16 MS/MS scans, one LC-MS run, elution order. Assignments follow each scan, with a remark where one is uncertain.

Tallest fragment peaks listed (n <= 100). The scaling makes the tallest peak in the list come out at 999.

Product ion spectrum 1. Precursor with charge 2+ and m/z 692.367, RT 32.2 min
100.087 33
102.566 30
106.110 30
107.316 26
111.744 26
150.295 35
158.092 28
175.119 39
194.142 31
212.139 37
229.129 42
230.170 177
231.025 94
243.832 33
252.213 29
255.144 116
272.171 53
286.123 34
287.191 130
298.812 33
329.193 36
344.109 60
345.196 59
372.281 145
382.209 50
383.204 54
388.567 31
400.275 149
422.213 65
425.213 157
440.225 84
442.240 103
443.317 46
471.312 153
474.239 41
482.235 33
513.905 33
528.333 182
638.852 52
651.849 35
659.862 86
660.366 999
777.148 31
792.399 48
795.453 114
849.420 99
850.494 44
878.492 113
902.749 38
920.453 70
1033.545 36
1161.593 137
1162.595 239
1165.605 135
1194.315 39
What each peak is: 175.119 [y1 +R], 272.171 [y2 +P], 329.193 [y3 +G], 442.240 [y4 +P(ox)], 287.191 [b1 +(tmt)-G], 400.275 [b2 +L], 471.312 [b3 +A], 528.333 [b4 +G], 795.453 [b7 +PP(ox)G], 158.092 [y1-NH3], 255.144 [y2-NH3], 425.213 [y4-NH3], 792.399 [y8-CH4SO], 849.420 [y9-CH4SO], 920.453 [y10-CH4SO], 1033.545 [y11-CH4SO], 878.492 [b8-CH4SO], 372.281 [a2], 443.317 [a3], 660.366 [precursor-CH4SO++], 230.170 [intact tag]
Putative peptide: (tmt)-GLAGPP(ox)GM(ox)P(ox)GPR, 0.70

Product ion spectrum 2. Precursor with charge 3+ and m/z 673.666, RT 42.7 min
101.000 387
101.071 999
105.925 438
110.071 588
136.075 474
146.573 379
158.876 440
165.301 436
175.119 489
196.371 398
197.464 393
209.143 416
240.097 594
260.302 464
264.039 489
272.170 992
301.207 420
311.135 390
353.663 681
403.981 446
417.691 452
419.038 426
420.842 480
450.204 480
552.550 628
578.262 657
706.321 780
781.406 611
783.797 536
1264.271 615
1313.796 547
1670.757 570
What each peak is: 175.119 [y1 +R], 781.406 [y7], 301.207 [b1 +(tmt)-A], 450.204 [b2 +C(mmts)], 578.262 [b3 +Q], 706.321 [b4 +Q], 101.071 [imm(Q)], 110.071 [imm(H)], 136.075 [imm(Y)]
Putative peptide: (tmt)-AC(mmts)QQQQLYAQAQHAR, 0.90
Matched intensity: 32%; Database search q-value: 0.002

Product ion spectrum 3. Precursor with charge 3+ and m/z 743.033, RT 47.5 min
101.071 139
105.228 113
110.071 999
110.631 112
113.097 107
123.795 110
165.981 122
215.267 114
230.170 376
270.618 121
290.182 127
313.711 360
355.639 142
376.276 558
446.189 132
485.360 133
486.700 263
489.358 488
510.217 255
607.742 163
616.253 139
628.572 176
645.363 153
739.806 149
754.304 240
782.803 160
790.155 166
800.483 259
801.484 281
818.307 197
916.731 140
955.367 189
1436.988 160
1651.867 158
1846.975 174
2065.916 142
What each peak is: 376.276 [y1 +K(tmt)], 489.358 [y2 +L], 313.711 [y3++ +H], 800.483 [y5 +SS], 818.307 [b4], 955.367 [b5 +H], 754.304 [b4-CH4SO], 101.071 [imm(Q)], 110.071 [imm(H)], 230.170 [intact tag], 801.484 [y5 isotope]
Putative peptide: (tmt)-YM(ox)C(mmts)EHQETISSHLK(tmt) with an M+1 precursor, 0.85
Matched intensity: 52%; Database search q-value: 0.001

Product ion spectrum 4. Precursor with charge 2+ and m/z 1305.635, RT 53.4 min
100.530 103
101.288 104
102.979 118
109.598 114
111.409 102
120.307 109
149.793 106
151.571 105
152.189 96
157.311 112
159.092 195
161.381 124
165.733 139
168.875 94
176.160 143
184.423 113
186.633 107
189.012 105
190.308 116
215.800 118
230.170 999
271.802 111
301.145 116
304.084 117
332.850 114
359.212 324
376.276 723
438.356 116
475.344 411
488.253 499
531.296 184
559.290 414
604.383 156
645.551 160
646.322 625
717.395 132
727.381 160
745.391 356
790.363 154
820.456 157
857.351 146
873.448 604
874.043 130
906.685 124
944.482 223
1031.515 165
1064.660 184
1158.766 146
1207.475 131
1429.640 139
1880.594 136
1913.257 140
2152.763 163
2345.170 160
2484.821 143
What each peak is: 376.276 [y1 +K(tmt)], 475.344 [y2 +V], 604.383 [y3 +E], 820.456 [y5 +ES], 359.212 [b1 +(tmt)-E], 488.253 [b2 +E], 559.290 [b3 +A], 646.322 [b4 +S], 745.391 [b5 +V], 873.448 [b6 +Q], 944.482 [b7 +A], 1031.515 [b8 +S], 727.381 [b5-H2O], 531.296 [a3], 717.395 [a5], 159.092 [imm(W)], 230.170 [intact tag]
Putative peptide: (tmt)-EEASVQASAGEGEWEESEVK(tmt) with an M+1 precursor, 0.99
Matched intensity: 57%; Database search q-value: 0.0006

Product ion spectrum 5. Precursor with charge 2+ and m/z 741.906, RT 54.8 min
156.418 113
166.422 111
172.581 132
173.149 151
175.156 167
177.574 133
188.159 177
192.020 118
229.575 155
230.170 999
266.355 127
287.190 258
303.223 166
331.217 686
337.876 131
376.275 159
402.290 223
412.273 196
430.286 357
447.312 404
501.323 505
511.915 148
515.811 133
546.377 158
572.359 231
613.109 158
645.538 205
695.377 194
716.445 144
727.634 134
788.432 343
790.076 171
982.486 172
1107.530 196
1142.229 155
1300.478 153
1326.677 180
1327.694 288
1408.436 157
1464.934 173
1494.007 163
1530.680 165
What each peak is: 376.275 [y1 +K(tmt)], 447.312 [y2 +A], 546.377 [y3 +V], 695.377 [y4 +C(mmts)], 982.486 [y7 +ATD], 331.217 [b1 +(tmt)-T], 430.286 [b2 +V], 501.323 [b3 +A], 572.359 [b4 +A], 788.432 [b6 +TD], 1107.530 [b9 +C(mmts)VA], 412.273 [b2-H2O], 303.223 [a1], 402.290 [a2], 230.170 [intact tag]
Putative peptide: (tmt)-TVAATDC(mmts)VAK(tmt), 0.99
Matched intensity: 54%; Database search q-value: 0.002

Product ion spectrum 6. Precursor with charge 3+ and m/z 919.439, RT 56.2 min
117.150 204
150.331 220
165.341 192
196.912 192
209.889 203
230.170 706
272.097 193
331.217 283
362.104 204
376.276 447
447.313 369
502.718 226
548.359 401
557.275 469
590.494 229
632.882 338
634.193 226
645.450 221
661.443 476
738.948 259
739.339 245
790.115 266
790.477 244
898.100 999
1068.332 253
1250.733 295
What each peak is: 376.276 [y1 +K(tmt)], 447.313 [y2 +A], 548.359 [y3 +T], 661.443 [y4 +L], 557.275 [b3-CH4SO], 331.217 [a1], 898.100 [precursor-CH4SO+++], 230.170 [intact tag]
Putative peptide: (tmt)-EM(ox)N(deam)ERLEDEEEMNAELTAK(tmt), 0.55 / (tmt)-EM(ox)NERLEDEEEMN(deam)AELTAK(tmt), 0.30

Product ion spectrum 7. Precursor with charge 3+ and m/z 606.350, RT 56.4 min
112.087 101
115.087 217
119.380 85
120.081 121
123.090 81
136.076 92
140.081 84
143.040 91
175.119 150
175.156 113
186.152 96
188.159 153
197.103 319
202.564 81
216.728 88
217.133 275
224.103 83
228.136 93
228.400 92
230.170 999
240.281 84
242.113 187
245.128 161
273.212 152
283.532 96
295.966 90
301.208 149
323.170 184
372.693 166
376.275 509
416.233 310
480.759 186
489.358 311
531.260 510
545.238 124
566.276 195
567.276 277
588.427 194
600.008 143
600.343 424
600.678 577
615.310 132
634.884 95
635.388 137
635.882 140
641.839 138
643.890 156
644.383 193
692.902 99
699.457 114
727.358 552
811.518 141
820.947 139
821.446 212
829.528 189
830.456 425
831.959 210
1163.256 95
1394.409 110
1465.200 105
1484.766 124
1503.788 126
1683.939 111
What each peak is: 376.275 [y1 +K(tmt)], 489.358 [y2 +I], 588.427 [y3 +V], 829.528 [y5 +P(ox)Q], 643.890 [y9++], 301.208 [b1 +(tmt)-A], 416.233 [b2 +D], 531.260 [b3 +D], 372.693 [b5++ +GR], 615.310 [b9++], 699.457 [y4-NH3], 727.358 [b5-NH3], 273.212 [a1], 600.343 [precursor-H2O+++], 600.678 [precursor-NH3+++], 112.087 [imm(R-NH3)], 120.081 [imm(F)], 230.170 [intact tag]
Putative peptide: (tmt)-ADDGRPFP(ox)QVIK(tmt), 0.75

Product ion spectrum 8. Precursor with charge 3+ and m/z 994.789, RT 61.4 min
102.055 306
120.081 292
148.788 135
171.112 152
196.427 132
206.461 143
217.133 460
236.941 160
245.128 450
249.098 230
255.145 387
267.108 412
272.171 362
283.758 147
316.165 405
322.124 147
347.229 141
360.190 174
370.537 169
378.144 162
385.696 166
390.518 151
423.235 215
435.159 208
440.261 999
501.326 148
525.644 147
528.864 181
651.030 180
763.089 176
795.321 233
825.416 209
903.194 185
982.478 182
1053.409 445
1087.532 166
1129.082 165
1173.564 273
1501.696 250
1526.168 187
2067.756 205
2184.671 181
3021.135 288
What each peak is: 272.171 [y2 +PR], 440.261 [y4 +PA], 825.416 [y7 +QQE], 1173.564 [y10 +SNF], 1501.696 [y14], 267.108 [b2 +EH], 795.321 [b8], 1053.409 [b10 +EE], 255.145 [y2-NH3], 423.235 [y4-NH3], 249.098 [b2-H2O], 435.159 [b4-H2O], 102.055 [a1], 171.112 [int. LG], 217.133 [int. PF-CO], 245.128 [int. PF], 316.165 [int. PFA], 120.081 [imm(F)]
Putative peptide: EHGEVGADEEPFALGAEASNFQQEPAPR, 0.90
Matched intensity: 60%; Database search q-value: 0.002

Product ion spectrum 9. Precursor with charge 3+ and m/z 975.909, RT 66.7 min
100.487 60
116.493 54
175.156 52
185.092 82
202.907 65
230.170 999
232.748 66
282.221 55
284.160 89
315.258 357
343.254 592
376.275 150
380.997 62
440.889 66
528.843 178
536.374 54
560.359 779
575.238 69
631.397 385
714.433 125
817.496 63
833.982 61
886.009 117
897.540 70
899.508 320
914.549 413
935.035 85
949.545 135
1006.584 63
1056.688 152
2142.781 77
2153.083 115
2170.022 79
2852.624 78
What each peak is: 376.275 [y1 +K(tmt)], 560.359 [y3 +PS], 631.397 [y4 +A], 817.496 [y6 +SV], 914.549 [y7 +P], 343.254 [b1 +(tmt)-L], 1056.688 [b6], 528.843 [b6++], 899.508 [b14++], 315.258 [a1], 185.092 [int. PS], 284.160 [int. PSV], 714.433 [int. PTSAK(tmt)], 230.170 [intact tag]
Putative peptide: (tmt)-LPTSAK(tmt)PPSATSSNVLPSVAPSK(tmt) with an M+2 precursor, 0.90
Matched intensity: 76%; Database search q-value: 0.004

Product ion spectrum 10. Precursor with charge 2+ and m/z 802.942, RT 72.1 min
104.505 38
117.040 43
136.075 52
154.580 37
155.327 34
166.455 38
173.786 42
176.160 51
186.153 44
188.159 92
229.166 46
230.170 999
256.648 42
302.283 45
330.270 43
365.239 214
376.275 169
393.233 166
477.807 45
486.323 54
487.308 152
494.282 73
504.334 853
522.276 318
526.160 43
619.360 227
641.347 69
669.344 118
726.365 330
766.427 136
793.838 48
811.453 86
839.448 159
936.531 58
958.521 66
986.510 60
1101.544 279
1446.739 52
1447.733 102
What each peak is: 376.275 [y1 +K(tmt)], 504.334 [y2 +Q], 619.360 [y3 +N(deam)], 766.427 [y4 +F], 936.531 [y6 +GI], 393.233 [b1 +(tmt)-Y], 522.276 [b2 +E], 669.344 [b3 +F], 726.365 [b4 +G], 839.448 [b5 +I], 986.510 [b6 +F], 1101.544 [b7 +N(deam)], 486.323 [y2-H2O], 487.308 [y2-NH3], 365.239 [a1], 494.282 [a2], 641.347 [a3], 811.453 [a5], 958.521 [a6], 136.075 [imm(Y)], 230.170 [intact tag]
Putative peptide: (tmt)-YEFGIFN(deam)QK(tmt), 0.99
Matched intensity: 84%; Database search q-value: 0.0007

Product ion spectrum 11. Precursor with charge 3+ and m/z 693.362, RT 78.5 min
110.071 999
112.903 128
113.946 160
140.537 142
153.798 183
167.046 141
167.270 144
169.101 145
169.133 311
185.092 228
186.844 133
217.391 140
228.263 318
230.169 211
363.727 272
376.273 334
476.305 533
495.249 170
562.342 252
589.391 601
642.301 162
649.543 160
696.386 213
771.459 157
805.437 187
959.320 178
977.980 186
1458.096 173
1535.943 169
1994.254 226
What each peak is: 376.273 [y1 +K(tmt)], 562.342 [y3 +AD], 805.437 [y5 +WG], 476.305 [b2 +(tmt)-FV], 589.391 [b3 +I], 363.727 [b4++ +H], 495.249 [b6++ +C(mmts)N], 185.092 [int. SP], 110.071 [imm(H)], 230.169 [intact tag]
Putative peptide: (tmt)-FVIHC(mmts)NSPVWGADK(tmt) with an M+1 precursor, 0.80 / (tmt)-FVIHC(mmts)N(deam)SPVWGADK(tmt), 0.10
The extra dalton could be deamidation or an isotope peak.

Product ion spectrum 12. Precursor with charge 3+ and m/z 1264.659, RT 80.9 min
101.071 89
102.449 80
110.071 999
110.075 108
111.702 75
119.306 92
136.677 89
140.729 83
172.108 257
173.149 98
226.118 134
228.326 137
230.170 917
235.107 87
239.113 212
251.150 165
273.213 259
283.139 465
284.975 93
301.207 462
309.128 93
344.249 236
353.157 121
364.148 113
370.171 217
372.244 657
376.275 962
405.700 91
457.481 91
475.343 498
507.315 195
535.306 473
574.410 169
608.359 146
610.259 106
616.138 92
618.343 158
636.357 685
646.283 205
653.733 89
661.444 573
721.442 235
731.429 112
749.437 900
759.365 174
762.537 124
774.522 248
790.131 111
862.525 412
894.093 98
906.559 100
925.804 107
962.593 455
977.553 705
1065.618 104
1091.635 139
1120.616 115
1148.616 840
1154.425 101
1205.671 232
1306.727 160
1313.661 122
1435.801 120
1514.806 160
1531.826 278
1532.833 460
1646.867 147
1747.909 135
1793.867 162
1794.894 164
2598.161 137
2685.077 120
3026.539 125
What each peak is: 376.275 [y1 +K(tmt)], 475.343 [y2 +V], 574.410 [y3 +V], 661.444 [y4 +S], 774.522 [y5 +L], 962.593 [y7 +GM], 1091.635 [y8 +E], 1205.671 [y9 +N], 1306.727 [y10 +T], 1531.826 [y12 +PQ], 301.207 [b1 +(tmt)-A], 372.244 [b2 +A], 535.306 [b3 +Y], 636.357 [b4 +T], 749.437 [b5 +I], 862.525 [b6 +I], 977.553 [b7 +N(deam)], 1148.616 [b9 +GN], 1793.867 [b15], 1514.806 [y12-NH3], 618.343 [b4-H2O], 731.429 [b5-H2O], 273.213 [a1], 344.249 [a2], 507.315 [a3], 608.359 [a4], 721.442 [a5], 1120.616 [a9], 226.118 [int. PQ], 235.107 [int. AY], 239.113 [int. HT], 251.150 [int. IH], 283.139 [int. PGQ], 353.157 [int. HTN], 364.148 [int. SFE], 370.171 [int. PGQS], 646.283 [int. PGQSFE], 101.071 [imm(Q)], 110.071 [imm(H)], 230.170 [intact tag], 1532.833 [y12 isotope]
Putative peptide: (tmt)-AAYTIIN(deam)GNPGQSFEIHTNPQTNEGMLSVVK(tmt) with an M+2 precursor, 0.90
Matched intensity: 80%

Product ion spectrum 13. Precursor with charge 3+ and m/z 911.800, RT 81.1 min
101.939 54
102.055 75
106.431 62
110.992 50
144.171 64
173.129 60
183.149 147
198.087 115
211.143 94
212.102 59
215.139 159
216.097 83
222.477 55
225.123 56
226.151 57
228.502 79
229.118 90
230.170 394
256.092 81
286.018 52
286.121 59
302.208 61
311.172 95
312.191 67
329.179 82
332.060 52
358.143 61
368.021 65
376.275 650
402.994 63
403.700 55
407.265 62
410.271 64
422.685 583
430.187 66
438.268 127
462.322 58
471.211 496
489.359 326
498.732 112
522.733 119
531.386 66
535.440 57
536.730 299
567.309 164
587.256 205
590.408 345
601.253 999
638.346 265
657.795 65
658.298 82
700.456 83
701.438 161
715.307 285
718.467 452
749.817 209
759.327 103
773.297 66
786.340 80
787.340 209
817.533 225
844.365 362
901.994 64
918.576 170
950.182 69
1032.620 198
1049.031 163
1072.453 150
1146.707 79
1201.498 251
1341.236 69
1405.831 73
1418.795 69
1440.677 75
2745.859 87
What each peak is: 376.275 [y1 +K(tmt)], 489.359 [y2 +L], 590.408 [y3 +T], 718.467 [y4 +Q], 817.533 [y5 +V], 918.576 [y6 +T], 1032.620 [y7 +N], 1418.795 [y11], 438.268 [b2 +(tmt)-AH], 567.309 [b3 +E], 638.346 [b4 +A], 787.340 [b5 +C(mmts)], 844.365 [b6 +G], 422.685 [b6++], 471.211 [b7++ +P], 1072.453 [b8 +M], 536.730 [b8++], 1201.498 [b9 +E], 601.253 [b9++], 657.795 [b10++ +I], 715.307 [b11++ +D], 700.456 [y4-H2O], 701.438 [y4-NH3], 749.817 [b12-H2O++], 410.271 [a2], 198.087 [int. NT-H2O], 215.139 [int. TL], 216.097 [int. NT], 229.118 [int. ID], 286.121 [int. GPM], 311.172 [int. LNT-H2O], 329.179 [int. LNT], 358.143 [int. PME], 102.055 [imm(E)], 230.170 [intact tag], 658.298 [b10++ isotope]
Putative peptide: (tmt)-AHEAC(mmts)GPMEIDSALNTVQTLK(tmt) with an M+1 precursor, 0.99
Matched intensity: 74%; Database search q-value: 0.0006

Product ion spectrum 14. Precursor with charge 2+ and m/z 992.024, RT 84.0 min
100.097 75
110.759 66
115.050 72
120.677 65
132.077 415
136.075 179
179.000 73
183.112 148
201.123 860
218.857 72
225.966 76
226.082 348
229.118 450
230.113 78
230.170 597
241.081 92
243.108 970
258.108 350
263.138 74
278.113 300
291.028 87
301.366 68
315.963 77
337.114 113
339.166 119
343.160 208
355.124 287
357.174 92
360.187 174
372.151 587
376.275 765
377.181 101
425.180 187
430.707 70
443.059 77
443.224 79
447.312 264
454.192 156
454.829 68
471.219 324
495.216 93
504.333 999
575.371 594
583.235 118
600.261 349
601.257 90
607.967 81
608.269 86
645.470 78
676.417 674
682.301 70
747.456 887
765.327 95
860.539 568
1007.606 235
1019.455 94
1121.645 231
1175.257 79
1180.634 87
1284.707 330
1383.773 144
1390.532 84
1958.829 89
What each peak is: 376.275 [y1 +K(tmt)], 447.312 [y2 +A], 504.333 [y3 +G], 575.371 [y4 +A], 676.417 [y5 +T], 747.456 [y6 +A], 860.539 [y7 +L], 1007.606 [y8 +F], 1121.645 [y9 +N], 1284.707 [y10 +Y], 1383.773 [y11 +V], 229.118 [b2 +DI], 343.160 [b3 +N], 471.219 [b4 +Q], 600.261 [b5 +E], 454.192 [b4-NH3], 583.235 [b5-NH3], 682.301 [b6-NH3], 201.123 [a2], 443.224 [a4], 230.113 [int. TAG], 243.108 [int. NQ], 258.108 [int. QE], 263.138 [int. VY], 278.113 [int. YN], 339.166 [int. QEV-H2O], 357.174 [int. QEV], 372.151 [int. NQE], 377.181 [int. VYN], 425.180 [int. YNF], 136.075 [imm(Y)], 230.170 [intact tag]
Putative peptide: DINQEVYNFLATAGAK(tmt), 0.99
Matched intensity: 77%; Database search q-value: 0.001

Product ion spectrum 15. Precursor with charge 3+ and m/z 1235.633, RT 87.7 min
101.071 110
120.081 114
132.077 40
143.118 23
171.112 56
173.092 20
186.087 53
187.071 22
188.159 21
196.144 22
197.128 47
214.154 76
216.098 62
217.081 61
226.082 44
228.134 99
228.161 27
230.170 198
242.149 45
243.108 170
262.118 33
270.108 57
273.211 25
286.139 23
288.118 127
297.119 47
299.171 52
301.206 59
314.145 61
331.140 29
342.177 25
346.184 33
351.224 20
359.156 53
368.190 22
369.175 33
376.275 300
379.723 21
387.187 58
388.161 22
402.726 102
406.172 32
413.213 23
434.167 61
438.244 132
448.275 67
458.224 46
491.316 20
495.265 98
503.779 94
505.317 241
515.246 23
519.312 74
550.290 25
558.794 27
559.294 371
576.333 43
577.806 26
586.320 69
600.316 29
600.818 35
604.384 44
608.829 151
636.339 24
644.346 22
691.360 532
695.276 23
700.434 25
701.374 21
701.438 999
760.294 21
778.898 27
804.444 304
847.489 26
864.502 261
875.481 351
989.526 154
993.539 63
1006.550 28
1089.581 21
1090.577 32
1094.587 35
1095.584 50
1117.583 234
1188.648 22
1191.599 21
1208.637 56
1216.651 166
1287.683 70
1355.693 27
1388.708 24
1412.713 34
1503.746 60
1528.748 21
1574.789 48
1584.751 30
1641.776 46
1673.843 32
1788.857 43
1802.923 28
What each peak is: 376.275 [y1 +K(tmt)], 505.317 [y2 +E], 604.384 [y3 +V], 701.438 [y4 +P], 351.224 [y4++], 864.502 [y5 +Y], 993.539 [y6 +E], 1094.587 [y7 +T], 1208.637 [y8 +N], 1355.693 [y9 +F], 1412.713 [y10 +G], 1641.776 [y13 +GGN(deam)], 1788.857 [y14 +F], 301.206 [b1 +(tmt)-A], 448.275 [b2 +F], 519.312 [b3 +A], 576.333 [b4 +G], 691.360 [b5 +D], 804.444 [b6 +I], 875.481 [b7 +A], 989.526 [b8 +N], 1117.583 [b9 +Q], 1216.651 [b10 +V], 1287.683 [b11 +A], 1503.746 [b13 +TD], 1574.789 [b14 +A], 1191.599 [y8-NH3], 273.211 [a1], 491.316 [a3], 847.489 [a7], 1089.581 [a9], 1188.648 [a10], 143.118 [int. VA-CO], 171.112 [int. VA], 173.092 [int. AT], 186.087 [int. AN], 187.071 [int. DA], 197.128 [int. PV], 214.154 [int. QI-CO], 216.098 [int. NT], 217.081 [int. TD], 228.134 [int. QV], 242.149 [int. QI], 243.108 [int. NQ], 262.118 [int. FN], 270.108 [int. ATD-H2O], 286.139 [int. GDI], 288.118 [int. ATD], 299.171 [int. IAN], 314.145 [int. ANQ], 342.177 [int. NQV], 359.156 [int. ATDA], 387.187 [int. VATD], 413.213 [int. ANQV], 434.167 [int. N(deam)GFN], 101.071 [imm(Q)], 120.081 [imm(F)], 230.170 [intact tag], 1090.577 [a9 isotope], 1095.584 [y7 isotope]
Putative peptide: (tmt)-AFAGDIANQVATDAVQIFGGN(deam)GFNTEYPVEK(tmt) with an M+2 precursor, 0.90
Matched intensity: 76%

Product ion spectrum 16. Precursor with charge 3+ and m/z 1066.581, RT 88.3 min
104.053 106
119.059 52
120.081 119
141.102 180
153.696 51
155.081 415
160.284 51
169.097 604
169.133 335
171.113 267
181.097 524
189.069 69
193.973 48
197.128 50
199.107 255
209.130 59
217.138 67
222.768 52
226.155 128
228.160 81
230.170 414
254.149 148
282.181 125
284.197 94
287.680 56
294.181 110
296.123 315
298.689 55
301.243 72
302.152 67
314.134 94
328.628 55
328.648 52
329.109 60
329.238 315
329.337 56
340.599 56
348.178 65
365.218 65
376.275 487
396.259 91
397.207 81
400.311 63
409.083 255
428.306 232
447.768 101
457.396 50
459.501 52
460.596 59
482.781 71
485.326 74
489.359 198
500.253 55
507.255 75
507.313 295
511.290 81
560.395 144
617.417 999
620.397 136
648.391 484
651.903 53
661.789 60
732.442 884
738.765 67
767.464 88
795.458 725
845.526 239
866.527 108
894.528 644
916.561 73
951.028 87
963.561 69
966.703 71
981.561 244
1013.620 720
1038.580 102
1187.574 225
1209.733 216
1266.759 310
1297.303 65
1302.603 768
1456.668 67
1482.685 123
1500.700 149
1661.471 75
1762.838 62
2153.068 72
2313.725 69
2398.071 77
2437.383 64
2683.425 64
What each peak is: 376.275 [y1 +K(tmt)], 489.359 [y2 +L], 560.395 [y3 +A], 617.417 [y4 +G], 732.442 [y5 +N(deam)], 845.526 [y6 +I], 916.561 [y7 +A], 1013.620 [y8 +P], 507.313 [y8++], 1209.733 [y10 +PV], 1266.759 [y11 +G], 329.238 [b1 +(tmt)-V], 428.306 [b2 +V], 485.326 [b3 +G], 648.391 [b4 +Y], 795.458 [b5 +F], 894.528 [b6 +V], 981.561 [b7 +S], 1038.580 [b8 +G], 1187.574 [b9 +C(mmts)], 1302.603 [b10 +D], 1500.700 [b12 +PT], 1482.685 [b12-H2O], 301.243 [a1], 400.311 [a2], 620.397 [a4], 767.464 [a5], 866.527 [a6], 141.102 [int. PA-CO], 155.081 [int. GP], 169.097 [int. PA], 169.133 [int. PV-CO], 171.113 [int. GI], 181.097 [int. PT-H2O], 197.128 [int. PV], 199.107 [int. PT], 254.149 [int. GPV], 282.181 [int. PAI], 294.181 [int. PVP], 296.123 [int. DPT-H2O], 314.134 [int. DPT], 365.218 [int. PVPA], 397.207 [int. PAIN(deam)], 409.083 [int. SGC(mmts)D], 104.053 [imm(M)], 120.081 [imm(F)], 230.170 [intact tag]
Putative peptide: (tmt)-VVGYFVSGC(mmts)DPTIM(ox)GIGPVPAIN(deam)GALK(tmt) with an M+1 precursor, 0.90
Matched intensity: 82%

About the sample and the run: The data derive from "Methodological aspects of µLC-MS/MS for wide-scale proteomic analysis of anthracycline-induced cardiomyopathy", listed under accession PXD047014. Taxonomy: Oryctolagus cuniculus. Conditions of this sample: strain: New Zealand White; material: left ventricular myocardium; tmt channels: daunorubicin-treated and saline control, 3 animals each. Proteins were proteolysed with trypsin. The peptide ions were fragmented by HCD; the mass spectrometer was Q Exactive.